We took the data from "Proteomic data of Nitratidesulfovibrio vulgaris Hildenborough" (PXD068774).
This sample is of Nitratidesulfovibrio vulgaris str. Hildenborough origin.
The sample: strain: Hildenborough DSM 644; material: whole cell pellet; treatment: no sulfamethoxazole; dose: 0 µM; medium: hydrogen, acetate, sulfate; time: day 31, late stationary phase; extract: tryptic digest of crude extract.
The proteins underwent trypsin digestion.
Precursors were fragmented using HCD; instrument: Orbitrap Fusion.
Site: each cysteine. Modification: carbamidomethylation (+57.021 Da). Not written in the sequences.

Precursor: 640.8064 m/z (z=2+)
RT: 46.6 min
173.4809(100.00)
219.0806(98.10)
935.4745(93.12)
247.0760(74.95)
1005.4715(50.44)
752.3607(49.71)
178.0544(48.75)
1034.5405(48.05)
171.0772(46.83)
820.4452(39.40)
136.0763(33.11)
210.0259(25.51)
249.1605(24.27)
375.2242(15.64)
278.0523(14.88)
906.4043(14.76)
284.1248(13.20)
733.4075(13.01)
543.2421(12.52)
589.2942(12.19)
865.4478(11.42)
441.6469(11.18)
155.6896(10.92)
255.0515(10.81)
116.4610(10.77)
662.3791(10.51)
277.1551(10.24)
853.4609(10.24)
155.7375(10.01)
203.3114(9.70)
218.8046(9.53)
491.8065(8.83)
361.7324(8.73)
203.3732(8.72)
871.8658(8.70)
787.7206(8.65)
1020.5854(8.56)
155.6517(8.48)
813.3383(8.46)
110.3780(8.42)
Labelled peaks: y3 (375.22); y6 (662.38); y7 (733.41); y8 (820.45); y9 (935.47); y10 (1034.54); b2 (247.08); b9 (906.40); b10 (1005.47); a2 (219.08)
Best candidate: DMVDSASSIVEK
Estimated confidence: very high, 99%
Modified residues: none
Elemental formula: C52H89N13O22S
Precursor mass error: +1.3 ppm
Share of listed intensity explained: 45%
Protein match: Methyl-accepting chemotaxis protein, putative (DVU_0018, Q72G42)
Protein positions: 57-68
Observed mass: 1279.598 Da
Residues whose order the peaks leave open: D1-M2, S7-I9, E11-K12